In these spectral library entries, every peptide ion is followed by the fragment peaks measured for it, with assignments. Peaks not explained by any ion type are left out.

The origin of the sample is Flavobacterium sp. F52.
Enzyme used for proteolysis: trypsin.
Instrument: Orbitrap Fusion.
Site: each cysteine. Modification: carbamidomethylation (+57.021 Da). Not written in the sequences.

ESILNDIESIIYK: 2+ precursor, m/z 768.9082
302.17,10 <a3>
310.18,20 <y2>
312.15,65 <b3-H2O>
330.16,45 <b3>
415.25,8 <a4>
423.26,37 <y3>
425.24,15 <b4-H2O>
443.25,18 <b4>
472.20,4 <internal NDIE>
536.34,12 <y4>
539.28,13 <b5-H2O>
557.29,13 <b5>
604.33,20 <y10(2+)>
623.37,29 <y5>
652.36,5 <y11-NH3(2+)>
654.31,29 <b6-H2O>
660.87,22 <y11(2+)>
672.31,20 <b6>
704.39,5 <y12(2+)>
734.41,4 <y6-H2O>
752.42,76 <y6>
759.91,7 <precursor-H2O(2+)>
760.41,14 <precursor-H2O(2+) iso1>
785.40,12 <b7>
865.50,48 <y7>
980.52,62 <y8>
983.46,6 <b9-H2O>
1077.55,8 <y9-NH3>
1094.57,100 <y9>
1207.66,21 <y10>
1208.66,22 <y10 iso1>
Reliability: 0.99